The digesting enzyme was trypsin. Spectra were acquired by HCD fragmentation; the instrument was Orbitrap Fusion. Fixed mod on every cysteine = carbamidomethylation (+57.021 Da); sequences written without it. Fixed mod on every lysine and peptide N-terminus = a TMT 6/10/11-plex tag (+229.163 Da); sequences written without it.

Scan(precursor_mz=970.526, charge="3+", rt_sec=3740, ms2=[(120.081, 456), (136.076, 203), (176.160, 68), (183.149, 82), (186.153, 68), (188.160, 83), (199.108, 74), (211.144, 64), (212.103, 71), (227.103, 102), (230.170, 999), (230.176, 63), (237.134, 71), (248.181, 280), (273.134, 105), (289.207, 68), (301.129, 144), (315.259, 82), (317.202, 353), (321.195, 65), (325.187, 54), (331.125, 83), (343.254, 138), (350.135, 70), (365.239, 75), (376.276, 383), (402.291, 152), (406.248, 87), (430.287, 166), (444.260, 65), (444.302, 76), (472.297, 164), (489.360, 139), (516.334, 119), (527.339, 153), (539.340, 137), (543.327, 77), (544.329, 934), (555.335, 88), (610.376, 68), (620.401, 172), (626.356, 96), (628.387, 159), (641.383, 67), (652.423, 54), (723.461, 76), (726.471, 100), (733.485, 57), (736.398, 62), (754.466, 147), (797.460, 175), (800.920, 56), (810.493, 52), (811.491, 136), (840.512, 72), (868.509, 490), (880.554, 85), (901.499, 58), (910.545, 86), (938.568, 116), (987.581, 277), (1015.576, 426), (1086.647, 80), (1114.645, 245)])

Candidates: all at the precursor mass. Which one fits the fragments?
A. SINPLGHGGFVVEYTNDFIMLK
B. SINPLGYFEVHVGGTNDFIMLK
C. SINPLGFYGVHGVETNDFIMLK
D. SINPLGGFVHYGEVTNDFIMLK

D, i.e. SINPLGGFVHYGEVTNDFIMLK.

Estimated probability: 99%
Assignments: cleaved tag at 230.170 | b3 at 544.329 | b7 at 868.509 | Imm-F at 120.081 | b8 at 1015.576 | y1 at 376.276 | b1 at 317.202 | a8 at 987.581 | b9 at 1114.645 | Imm-Y at 136.076 | y3 at 620.401 | b2 at 430.287 | a2 at 402.291 | b5 at 754.466 | internal HY at 301.129 | y2 at 489.360 | b6 at 811.491 | a3 at 516.334 | internal HY-CO at 273.134 | a5 at 726.471 | b10++ at 626.356 | y5 at 880.554 | internal TND at 331.125 | internal PL-CO at 183.149 | a9 at 1086.647 | a7 at 840.512 | internal VH at 237.134 | internal NP at 212.103 | internal YGE at 350.135 | a1 at 289.207 | b4 at 641.383 | internal PL at 211.144 | b12++ at 736.398 | y4 at 733.485 | b13++ at 800.920 | internal INP at 325.187